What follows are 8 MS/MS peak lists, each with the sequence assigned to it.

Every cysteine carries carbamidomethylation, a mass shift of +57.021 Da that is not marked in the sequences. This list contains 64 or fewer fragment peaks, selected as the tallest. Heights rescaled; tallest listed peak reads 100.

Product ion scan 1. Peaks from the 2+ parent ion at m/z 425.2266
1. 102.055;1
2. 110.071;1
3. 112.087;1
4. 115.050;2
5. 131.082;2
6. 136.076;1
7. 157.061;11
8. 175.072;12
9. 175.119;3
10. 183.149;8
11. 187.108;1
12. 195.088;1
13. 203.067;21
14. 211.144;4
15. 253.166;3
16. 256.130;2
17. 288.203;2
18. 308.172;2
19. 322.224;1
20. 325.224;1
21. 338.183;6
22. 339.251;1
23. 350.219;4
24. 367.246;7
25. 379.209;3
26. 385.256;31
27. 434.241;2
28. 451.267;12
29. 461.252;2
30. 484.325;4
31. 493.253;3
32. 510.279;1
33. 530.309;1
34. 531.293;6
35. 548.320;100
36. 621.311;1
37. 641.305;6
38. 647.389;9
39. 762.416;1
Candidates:
1. SDVPIRY (0.99)
Protein's organism: Caenorhabditis elegans | Precursor neutral mass: 848.439 Da | Stretches of unproven order: R6-Y7
Peaks accounted for: 112.087 is imm. R-17 | 136.076 is imm. Y | 175.072 is a2 | 183.149 is PI-28 internal | 203.067 is b2 | 211.144 is PI internal | 338.183 is y2 | 367.246 is PIR internal | 434.241 is y3-17 | 451.267 is y3 | 530.309 is y4-18 | 531.293 is y4-17 | 548.320 is y4 | 647.389 is y5 | 762.416 is y6

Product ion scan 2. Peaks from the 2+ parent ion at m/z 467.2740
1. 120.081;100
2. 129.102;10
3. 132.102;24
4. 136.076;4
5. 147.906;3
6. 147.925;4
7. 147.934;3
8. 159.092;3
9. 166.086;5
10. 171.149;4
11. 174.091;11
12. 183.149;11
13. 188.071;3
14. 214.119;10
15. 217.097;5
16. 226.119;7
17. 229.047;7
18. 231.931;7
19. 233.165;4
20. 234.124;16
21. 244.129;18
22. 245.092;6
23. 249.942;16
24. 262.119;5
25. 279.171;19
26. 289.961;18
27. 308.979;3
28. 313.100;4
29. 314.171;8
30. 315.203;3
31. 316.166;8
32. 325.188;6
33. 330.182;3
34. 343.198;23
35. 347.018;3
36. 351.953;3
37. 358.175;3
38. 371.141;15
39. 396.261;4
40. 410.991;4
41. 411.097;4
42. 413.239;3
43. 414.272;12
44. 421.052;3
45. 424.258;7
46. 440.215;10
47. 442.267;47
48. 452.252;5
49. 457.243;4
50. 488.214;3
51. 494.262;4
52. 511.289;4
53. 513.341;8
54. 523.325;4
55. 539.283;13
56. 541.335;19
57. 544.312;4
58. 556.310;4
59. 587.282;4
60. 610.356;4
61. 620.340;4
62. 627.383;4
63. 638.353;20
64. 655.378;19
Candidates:
1. KDVVVNFL (0.99)
Protein's organism: Caenorhabditis elegans | Precursor neutral mass: 932.533 Da | Stretches of unproven order: K1-D2
Peaks accounted for: 120.081 is imm. F | 132.102 is y1 | 214.119 is VN internal | 226.119 is b2-18 | 234.124 is NF-28 internal | 244.129 is b2 | 262.119 is NF internal | 279.171 is y2 | 314.171 is DVV internal | 315.203 is a3 | 325.188 is b3-18 | 343.198 is b3 | 413.239 is DVVV internal | 414.272 is a4 | 424.258 is b4-18 | 442.267 is b4 | 513.341 is a5 | 523.325 is b5-18 | 541.335 is b5 | 627.383 is a6 | 638.353 is b6-17 | 655.378 is b6

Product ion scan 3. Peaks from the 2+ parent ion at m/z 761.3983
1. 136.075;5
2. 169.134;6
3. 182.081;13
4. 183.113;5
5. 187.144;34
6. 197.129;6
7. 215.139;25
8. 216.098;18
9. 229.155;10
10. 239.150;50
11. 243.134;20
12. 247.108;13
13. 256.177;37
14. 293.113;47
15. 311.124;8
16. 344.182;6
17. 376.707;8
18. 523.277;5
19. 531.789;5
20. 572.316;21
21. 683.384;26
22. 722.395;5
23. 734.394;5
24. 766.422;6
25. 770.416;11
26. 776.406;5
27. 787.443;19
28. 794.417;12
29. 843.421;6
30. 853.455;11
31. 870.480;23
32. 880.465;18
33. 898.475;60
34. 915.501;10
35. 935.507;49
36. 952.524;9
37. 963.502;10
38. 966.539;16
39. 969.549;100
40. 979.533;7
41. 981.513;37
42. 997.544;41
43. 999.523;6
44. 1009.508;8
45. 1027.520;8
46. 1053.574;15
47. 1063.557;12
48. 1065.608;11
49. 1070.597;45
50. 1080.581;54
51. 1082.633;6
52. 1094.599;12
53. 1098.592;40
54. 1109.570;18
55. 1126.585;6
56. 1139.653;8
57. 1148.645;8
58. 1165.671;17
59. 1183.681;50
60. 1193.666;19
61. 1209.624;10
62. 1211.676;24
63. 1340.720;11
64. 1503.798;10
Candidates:
1. VRPDSKSQVTIEY (0.99)
Protein's organism: Caenorhabditis elegans | Precursor neutral mass: 1520.782 Da | Stretches of unproven order: V1-R2, P3-K6
Peaks accounted for: 136.075 is imm. Y | 182.081 is y1 | 239.150 is b2-17 | 256.177 is b2 | 293.113 is y2-18 | 311.124 is y2 | 344.182 is TIE internal | 376.707 is b7-18^2 | 683.384 is b6 | 770.416 is b7 | 870.480 is a8 | 880.465 is b8-18 | 898.475 is b8 | 969.549 is a9 | 979.533 is b9-18 | 997.544 is b9 | 1070.597 is a10 | 1080.581 is b10-18 | 1098.592 is b10 | 1183.681 is a11 | 1193.666 is b11-18 | 1211.676 is b11 | 1340.720 is b12

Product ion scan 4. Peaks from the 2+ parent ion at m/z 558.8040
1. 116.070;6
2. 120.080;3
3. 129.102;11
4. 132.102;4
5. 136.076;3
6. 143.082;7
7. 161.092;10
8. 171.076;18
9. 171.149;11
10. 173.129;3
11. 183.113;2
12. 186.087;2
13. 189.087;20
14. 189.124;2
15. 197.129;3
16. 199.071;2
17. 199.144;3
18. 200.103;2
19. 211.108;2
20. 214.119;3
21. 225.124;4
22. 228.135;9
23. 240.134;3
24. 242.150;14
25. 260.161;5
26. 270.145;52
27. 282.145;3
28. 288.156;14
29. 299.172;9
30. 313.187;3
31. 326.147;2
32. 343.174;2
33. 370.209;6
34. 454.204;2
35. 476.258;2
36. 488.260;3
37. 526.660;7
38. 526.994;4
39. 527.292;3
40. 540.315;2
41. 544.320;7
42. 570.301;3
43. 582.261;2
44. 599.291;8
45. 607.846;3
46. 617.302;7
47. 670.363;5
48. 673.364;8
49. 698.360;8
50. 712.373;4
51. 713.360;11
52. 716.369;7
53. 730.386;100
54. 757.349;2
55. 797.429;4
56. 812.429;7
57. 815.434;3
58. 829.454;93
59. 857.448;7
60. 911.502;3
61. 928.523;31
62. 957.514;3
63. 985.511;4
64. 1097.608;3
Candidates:
1. STVVGERGAQL (0.99)
Protein's organism: Caenorhabditis elegans | Precursor neutral mass: 1115.593 Da | Stretches of unproven order: S1-T2, R7-A9
Peaks accounted for: 132.102 is y1 | 161.092 is a2 | 171.076 is b2-18 | 171.149 is VV-28 internal | 189.087 is b2 | 199.144 is VV internal | 200.103 is AQ internal | 242.150 is y2-18 | 260.161 is y2 | 270.145 is b3-18 | 288.156 is b3 | 313.187 is y3-18 | 343.174 is GER internal | 370.209 is y4-18 | 527.292 is y5-17 | 544.320 is y5 | 673.364 is y6 | 713.360 is y7-17 | 730.386 is y7 | 812.429 is y8-17 | 829.454 is y8 | 857.448 is b9 | 911.502 is y9-17 | 928.523 is y9 | 957.514 is a10 | 985.511 is b10

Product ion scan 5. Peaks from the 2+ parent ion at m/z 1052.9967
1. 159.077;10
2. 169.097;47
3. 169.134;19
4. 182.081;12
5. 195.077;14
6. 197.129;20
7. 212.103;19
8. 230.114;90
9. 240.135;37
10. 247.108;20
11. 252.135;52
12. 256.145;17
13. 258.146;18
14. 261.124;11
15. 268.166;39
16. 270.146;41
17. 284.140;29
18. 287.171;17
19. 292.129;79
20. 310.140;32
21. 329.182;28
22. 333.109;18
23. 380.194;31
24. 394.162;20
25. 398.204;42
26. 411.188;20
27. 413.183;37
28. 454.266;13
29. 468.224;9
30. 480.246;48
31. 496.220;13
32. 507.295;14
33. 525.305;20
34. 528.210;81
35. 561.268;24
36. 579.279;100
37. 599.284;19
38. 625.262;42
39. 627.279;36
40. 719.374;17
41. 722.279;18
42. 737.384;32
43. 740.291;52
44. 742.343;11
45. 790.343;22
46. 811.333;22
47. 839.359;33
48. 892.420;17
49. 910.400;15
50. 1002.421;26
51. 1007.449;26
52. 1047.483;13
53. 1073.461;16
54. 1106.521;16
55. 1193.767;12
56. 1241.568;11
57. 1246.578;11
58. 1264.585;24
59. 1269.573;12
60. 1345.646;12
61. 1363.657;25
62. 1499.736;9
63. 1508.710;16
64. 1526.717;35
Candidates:
1. EKPVAPDPWEDVYPATQY (0.99)
Protein's organism: Caenorhabditis elegans | Precursor neutral mass: 2103.979 Da | Stretches of unproven order: E1-K2, P3-V4, P6-D7, P8-D11, P14-A15
Peaks accounted for: 182.081 is y1 | 240.135 is b2-18 | 252.135 is PAT-18 internal | 258.146 is b2 | 268.166 is PVA internal | 270.146 is PAT internal | 292.129 is y2-18 | 310.140 is y2 | 394.162 is y3-17 | 398.204 is PATQ internal | 411.188 is y3 | 413.183 is PWE internal | 454.266 is b4 | 480.246 is PVAPD internal | 496.220 is PDPW internal | 507.295 is b5-18 | 525.305 is b5 | 528.210 is DPWE internal | 561.268 is y5-18 | 579.279 is y5 | 625.262 is PDPWE internal | 627.279 is PWEDV internal | 719.374 is b7-18 | 737.384 is b7 | 740.291 is PDPWED internal | 742.343 is y6 | 790.343 is PWEDVY internal | 1246.578 is b11-18 | 1264.585 is b11 | 1345.646 is b12-18 | 1363.657 is b12 | 1508.710 is b13-18 | 1526.717 is b13

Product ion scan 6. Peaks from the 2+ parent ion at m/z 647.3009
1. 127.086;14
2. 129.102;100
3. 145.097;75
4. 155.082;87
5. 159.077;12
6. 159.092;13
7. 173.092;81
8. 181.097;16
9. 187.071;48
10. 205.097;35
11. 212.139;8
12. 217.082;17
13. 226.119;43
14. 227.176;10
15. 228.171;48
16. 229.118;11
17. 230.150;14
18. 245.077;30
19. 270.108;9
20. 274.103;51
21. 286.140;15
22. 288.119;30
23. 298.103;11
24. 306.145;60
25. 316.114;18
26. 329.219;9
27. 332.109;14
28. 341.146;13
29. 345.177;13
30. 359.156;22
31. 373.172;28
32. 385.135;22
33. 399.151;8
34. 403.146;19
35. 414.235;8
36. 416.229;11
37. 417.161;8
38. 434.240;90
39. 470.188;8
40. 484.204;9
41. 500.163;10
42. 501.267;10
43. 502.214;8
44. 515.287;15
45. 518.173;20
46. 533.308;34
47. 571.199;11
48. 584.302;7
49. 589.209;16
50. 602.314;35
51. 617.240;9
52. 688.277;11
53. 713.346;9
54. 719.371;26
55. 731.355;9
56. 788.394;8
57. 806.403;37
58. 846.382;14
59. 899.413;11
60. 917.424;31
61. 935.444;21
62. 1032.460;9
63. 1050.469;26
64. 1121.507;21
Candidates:
1. ATADESGEVKTW (0.99)
Protein's organism: Caenorhabditis elegans | Precursor neutral mass: 1292.587 Da | Stretches of unproven order: A1-T2, G7-E8
Peaks accounted for: 145.097 is a2 | 155.082 is b2-18 | 159.077 is AD-28 internal | 159.092 is imm. W | 173.092 is b2 | 187.071 is AD internal | 205.097 is y1 | 212.139 is KT-18 internal | 217.082 is ES internal | 226.119 is b3-18 | 228.171 is VK internal | 229.118 is EV internal | 230.150 is KT internal | 245.077 is DE internal | 270.108 is TAD-18 internal | 274.103 is ESG internal | 286.140 is GEV internal | 288.119 is TAD internal | 298.103 is ADE-18 internal | 306.145 is y2 | 316.114 is ADE internal | 329.219 is VKT internal | 332.109 is DES internal | 341.146 is b4-18 | 359.156 is b4 | 373.172 is SGEV internal | 403.146 is ADES internal | 414.235 is GEVK internal | 416.229 is y3-18 | 417.161 is TADE internal | 434.240 is y3 | 470.188 is b5-18 | 533.308 is y4 | 719.371 is y6 | 788.394 is y7-18 | 806.403 is y7 | 935.444 is y8 | 1032.460 is y9-18 | 1050.469 is y9 | 1121.507 is y10

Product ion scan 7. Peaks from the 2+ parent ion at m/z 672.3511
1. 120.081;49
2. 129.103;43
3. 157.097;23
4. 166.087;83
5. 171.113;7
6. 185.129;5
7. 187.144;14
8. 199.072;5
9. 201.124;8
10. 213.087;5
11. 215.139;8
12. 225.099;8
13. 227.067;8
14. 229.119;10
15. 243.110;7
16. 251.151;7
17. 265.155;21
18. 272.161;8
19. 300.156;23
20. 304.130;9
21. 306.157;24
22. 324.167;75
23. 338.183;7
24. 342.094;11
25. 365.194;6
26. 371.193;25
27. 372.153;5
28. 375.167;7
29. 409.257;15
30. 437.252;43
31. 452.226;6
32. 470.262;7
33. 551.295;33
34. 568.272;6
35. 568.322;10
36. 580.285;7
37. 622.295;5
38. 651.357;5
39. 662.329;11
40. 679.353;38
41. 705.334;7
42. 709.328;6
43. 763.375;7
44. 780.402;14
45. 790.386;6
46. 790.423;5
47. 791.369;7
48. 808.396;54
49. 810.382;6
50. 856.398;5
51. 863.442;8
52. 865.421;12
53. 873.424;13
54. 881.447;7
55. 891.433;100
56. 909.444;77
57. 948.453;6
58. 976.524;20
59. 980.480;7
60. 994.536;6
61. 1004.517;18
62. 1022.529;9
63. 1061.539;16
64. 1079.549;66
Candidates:
1. VSHINQETIGVF (0.99)
Protein's organism: Caenorhabditis elegans | Precursor neutral mass: 1342.688 Da | Stretches of unproven order: V1-H3
Peaks accounted for: 120.081 is imm. F | 129.103 is GV-28 internal | 157.097 is GV internal | 166.087 is y1 | 171.113 is IG internal | 187.144 is TI-28 internal | 215.139 is TI internal | 225.099 is SH internal | 243.110 is NQ internal | 251.151 is HI internal | 265.155 is y2 | 272.161 is TIG internal | 306.157 is b3-18 | 324.167 is b3 | 338.183 is SHI internal | 365.194 is HIN internal | 372.153 is NQE internal | 409.257 is a4 | 437.252 is b4 | 452.226 is SHIN internal | 551.295 is b5 | 651.357 is a6 | 662.329 is b6-17 | 679.353 is b6 | 780.402 is a7 | 790.386 is b7-18 | 791.369 is b7-17 | 808.396 is b7 | 881.447 is a8 | 891.433 is b8-18 | 909.444 is b8 | 994.536 is a9 | 1004.517 is b9-18 | 1022.529 is b9 | 1061.539 is b10-18 | 1079.549 is b10

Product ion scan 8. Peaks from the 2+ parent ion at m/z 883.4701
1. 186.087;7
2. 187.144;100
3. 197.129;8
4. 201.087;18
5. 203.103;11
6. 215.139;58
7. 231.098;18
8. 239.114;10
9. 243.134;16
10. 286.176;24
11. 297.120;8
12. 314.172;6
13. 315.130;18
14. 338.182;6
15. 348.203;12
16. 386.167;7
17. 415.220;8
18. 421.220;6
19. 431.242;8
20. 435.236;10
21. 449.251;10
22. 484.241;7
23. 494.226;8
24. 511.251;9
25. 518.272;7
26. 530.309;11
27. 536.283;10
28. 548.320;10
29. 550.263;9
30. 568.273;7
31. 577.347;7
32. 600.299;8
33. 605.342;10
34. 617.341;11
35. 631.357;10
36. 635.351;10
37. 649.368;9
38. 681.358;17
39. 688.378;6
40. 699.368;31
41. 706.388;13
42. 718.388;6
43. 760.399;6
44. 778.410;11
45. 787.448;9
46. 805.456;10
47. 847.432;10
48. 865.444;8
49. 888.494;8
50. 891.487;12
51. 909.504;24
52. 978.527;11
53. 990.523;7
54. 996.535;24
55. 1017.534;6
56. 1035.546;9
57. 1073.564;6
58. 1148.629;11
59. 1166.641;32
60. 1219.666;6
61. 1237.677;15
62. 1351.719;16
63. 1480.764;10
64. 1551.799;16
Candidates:
1. TLAENAGLSPIHTVTEL (0.99)
Protein's organism: Caenorhabditis elegans | Precursor neutral mass: 1764.926 Da | Stretches of unproven order: T1-L2, G7-L8, P10-I11, H12-L17
Peaks accounted for: 186.087 is NA internal | 187.144 is a2 | 197.129 is b2-18 | 201.087 is AE internal | 203.103 is TE-28 internal | 215.139 is b2 | 231.098 is TE internal | 239.114 is HT internal | 243.134 is y2-18 | 286.176 is b3 | 297.120 is AEN-18 internal | 314.172 is LAE internal | 315.130 is AEN internal | 338.182 is HTV internal | 348.203 is PIH internal | 386.167 is AENA internal | 415.220 is b4 | 435.236 is SPIH internal | 449.251 is PIHT internal | 511.251 is b5-18 | 548.320 is PIHTV internal | 600.299 is b6 | 649.368 is PIHTVT internal | 681.358 is y6-18 | 699.368 is y6 | 891.487 is y8-18 | 909.504 is y8 | 978.527 is y9-18 | 996.535 is y9 | 1148.629 is y11-18 | 1166.641 is y11 | 1219.666 is y12-18 | 1237.677 is y12 | 1351.719 is y13 | 1480.764 is y14 | 1551.799 is y15

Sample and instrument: Species of origin: Caenorhabditis elegans. Protein cleavage by chymotrypsin.